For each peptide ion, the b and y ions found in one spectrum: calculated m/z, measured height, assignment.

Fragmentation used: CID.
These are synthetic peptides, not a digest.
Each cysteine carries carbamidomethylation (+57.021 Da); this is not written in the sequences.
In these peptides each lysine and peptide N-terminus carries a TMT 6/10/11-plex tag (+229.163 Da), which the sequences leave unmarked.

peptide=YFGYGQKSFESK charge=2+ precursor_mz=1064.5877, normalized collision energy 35
	[376.276,16.0] y1
	[393.234,39.0] b1
	[463.308,50.0] y2
	[540.302,32.0] b2
	[592.350,36.0] y3
	[597.323,22.0] b3
	[651.866,7.0] b7++
	[656.387,4.0] y7++
	[695.382,8.0] b8++
	[739.419,25.0] y4
	[760.387,19.0] b4
	[766.430,15.0] y9++
	[768.916,6.0] b9++
	[794.940,64.0] y10++
	[817.408,10.0] b5
	[826.451,55.0] y5
	[833.438,58.0] b10++
	[868.475,100.0] y11++
	[876.953,17.0] b11++
	[945.467,32.0] b6
	[1183.709,34.0] y6
	[1302.725,31.0] b7
	[1311.767,10.0] y7
	[1368.789,97.0] y8
	[1531.852,14.0] y9
	[1536.825,15.0] b9
	[1588.874,85.0] y10
	[1665.868,57.0] b10
	[1735.942,72.0] y11
	[1752.900,14.0] b11

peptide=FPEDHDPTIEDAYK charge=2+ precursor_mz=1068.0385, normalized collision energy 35
	[376.276,6.0] y1
	[377.239,10.0] b1
	[539.339,5.0] y2
	[603.334,5.0] b3
	[610.376,33.0] y3
	[709.362,1.0] y10++
	[718.361,53.0] b4
	[725.403,7.0] y4
	[763.354,1.0] b11++
	[766.875,1.0] y11++
	[798.873,2.0] b12++
	[854.446,9.0] y5
	[855.420,7.0] b5
	[879.923,15.0] y13++
	[880.404,8.0] b13++
	[967.530,3.0] y6
	[970.447,82.0] b6
	[1165.630,100.0] y8
	[1280.657,8.0] y9
	[1281.631,6.0] b9
	[1410.674,5.0] b10
	[1417.716,36.0] y10
	[1525.701,17.0] b11
	[1532.743,4.0] y11
	[1596.738,1.0] b12
	[1758.838,10.0] y13
	[1759.801,9.0] b13

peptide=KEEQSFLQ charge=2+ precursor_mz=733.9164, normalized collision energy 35
	[260.160,1.0] y2
	[487.290,6.0] b4++
	[530.806,30.0] b5++
	[587.428,4.0] b1
	[604.340,90.0] b6++
	[660.882,100.0] b7++
	[716.471,5.0] b2
	[845.513,4.0] b3
	[973.572,4.0] b4
	[1060.604,3.0] b5
	[1207.672,6.0] b6
	[1320.756,6.0] b7